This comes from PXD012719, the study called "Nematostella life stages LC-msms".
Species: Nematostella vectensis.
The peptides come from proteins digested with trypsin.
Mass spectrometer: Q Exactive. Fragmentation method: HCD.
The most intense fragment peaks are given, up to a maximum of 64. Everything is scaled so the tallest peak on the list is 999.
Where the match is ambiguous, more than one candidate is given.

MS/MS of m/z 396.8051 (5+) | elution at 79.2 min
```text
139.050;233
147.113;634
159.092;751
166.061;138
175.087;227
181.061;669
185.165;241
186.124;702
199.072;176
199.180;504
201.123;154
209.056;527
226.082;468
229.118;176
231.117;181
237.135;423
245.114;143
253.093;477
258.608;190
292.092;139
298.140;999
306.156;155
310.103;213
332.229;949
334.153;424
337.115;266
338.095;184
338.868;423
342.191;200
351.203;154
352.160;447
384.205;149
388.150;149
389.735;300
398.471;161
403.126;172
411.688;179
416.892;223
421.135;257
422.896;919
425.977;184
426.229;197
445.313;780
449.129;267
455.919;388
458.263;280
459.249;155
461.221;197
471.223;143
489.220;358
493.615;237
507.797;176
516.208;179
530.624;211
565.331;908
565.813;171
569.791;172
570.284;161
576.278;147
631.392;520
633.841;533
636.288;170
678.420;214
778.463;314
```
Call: ENEELVHDVHFWIGKK (0.99)
Calculated mass: 1978.9901 Da
Precursor error: -0.5 ppm
Intensity explained: 42%
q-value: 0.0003
Protein's organism: Nematostella vectensis
Peak assignments:
```text
139.050;233 <unassigned>
147.113;634 <y(1)>
159.092;751 <immonium W>
166.061;138 <unassigned>
175.087;227 <unassigned>
181.061;669 <unassigned>
185.165;241 <unassigned>
186.124;702 <unassigned>
199.072;176 <unassigned>
199.180;504 <unassigned>
201.123;154 <unassigned>
209.056;527 <unassigned>
226.082;468 <b(2)-H2O>
229.118;176 <unassigned>
231.117;181 <unassigned>
237.135;423 <unassigned>
245.114;143 <unassigned>
253.093;477 <unassigned>
258.608;190 <unassigned>
292.092;139 <unassigned>
298.140;999 <unassigned>
306.156;155 <unassigned>
310.103;213 <unassigned>
332.229;949 <y(3)>
334.153;424 <unassigned>
337.115;266 <unassigned>
338.095;184 <unassigned>
338.868;423 <y(8) 3+>
342.191;200 <unassigned>
351.203;154 <unassigned>
352.160;447 <internal-VHD>
384.205;149 <internal-VHF>
388.150;149 <unassigned>
389.735;300 <y(6) 2+>
398.471;161 <unassigned>
403.126;172 <unassigned>
411.688;179 <unassigned>
416.892;223 <unassigned>
421.135;257 <unassigned>
422.896;919 <y(10) 3+>
425.977;184 <unassigned>
426.229;197 <unassigned>
445.313;780 <y(4)>
449.129;267 <unassigned>
455.919;388 <y(11) 3+>
458.263;280 <y(7) 2+>
459.249;155 <unassigned>
461.221;197 <unassigned>
471.223;143 <unassigned>
489.220;358 <internal-HDVH>
493.615;237 <y(12) 3+>
507.797;176 <y(8) 2+>
516.208;179 <unassigned>
530.624;211 <unassigned>
565.331;908 <unassigned>
565.813;171 <unassigned>
569.791;172 <unassigned>
570.284;161 <internal-VHFW>
576.278;147 <unassigned>
631.392;520 <y(5)>
633.841;533 <y(10) 2+>
636.288;170 <unassigned>
678.420;214 <unassigned>
778.463;314 <y(6)>
```